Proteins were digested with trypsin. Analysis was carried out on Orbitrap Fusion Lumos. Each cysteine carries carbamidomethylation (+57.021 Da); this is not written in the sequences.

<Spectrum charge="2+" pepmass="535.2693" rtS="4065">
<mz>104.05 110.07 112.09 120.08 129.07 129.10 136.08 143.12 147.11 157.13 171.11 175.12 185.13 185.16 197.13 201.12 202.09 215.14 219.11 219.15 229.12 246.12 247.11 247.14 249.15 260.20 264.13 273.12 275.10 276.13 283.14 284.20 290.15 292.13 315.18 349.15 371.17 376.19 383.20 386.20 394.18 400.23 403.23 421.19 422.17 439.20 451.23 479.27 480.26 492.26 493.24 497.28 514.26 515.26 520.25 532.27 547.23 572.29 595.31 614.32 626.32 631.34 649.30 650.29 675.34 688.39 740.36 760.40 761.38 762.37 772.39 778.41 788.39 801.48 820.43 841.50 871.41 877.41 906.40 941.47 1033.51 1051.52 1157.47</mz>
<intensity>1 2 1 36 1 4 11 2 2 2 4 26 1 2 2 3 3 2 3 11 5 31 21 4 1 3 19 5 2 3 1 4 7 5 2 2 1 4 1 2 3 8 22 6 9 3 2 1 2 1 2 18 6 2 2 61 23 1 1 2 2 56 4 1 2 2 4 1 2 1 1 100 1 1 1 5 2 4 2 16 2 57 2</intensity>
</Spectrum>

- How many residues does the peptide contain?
  It has 8 residues.

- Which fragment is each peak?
  y6: 778.41
y4: 532.27
y5: 631.34
imm. F: 120.08
y1: 175.12
y3: 403.23
a2: 264.13
y7: 941.47
imm. Y: 136.08
internal-FV-CO: 219.15
b3-NH3: 422.17
y2: 290.15
y4-H2O: 514.26
b3-H2O: 421.19
y2-NH3: 273.12
b2: 292.13
internal-VE: 229.12
b7-H2O: 877.41
b5-H2O: 649.30
internal-FVE: 376.19
internal-FV: 247.14
b3: 439.20
internal-VE-CO: 201.12
y3-NH3: 386.20
b4-H2O: 520.25
y6-NH3: 761.38
b2-NH3: 275.10
imm. R-NH3: 112.09
y6-H2O: 760.40

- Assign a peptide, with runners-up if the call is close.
  QYFVEIDR
P(correct): 0.99

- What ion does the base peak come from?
  m/z 778.41 is labelled y6, which refers to the last 6 residues (FVEIDR), charge 1+.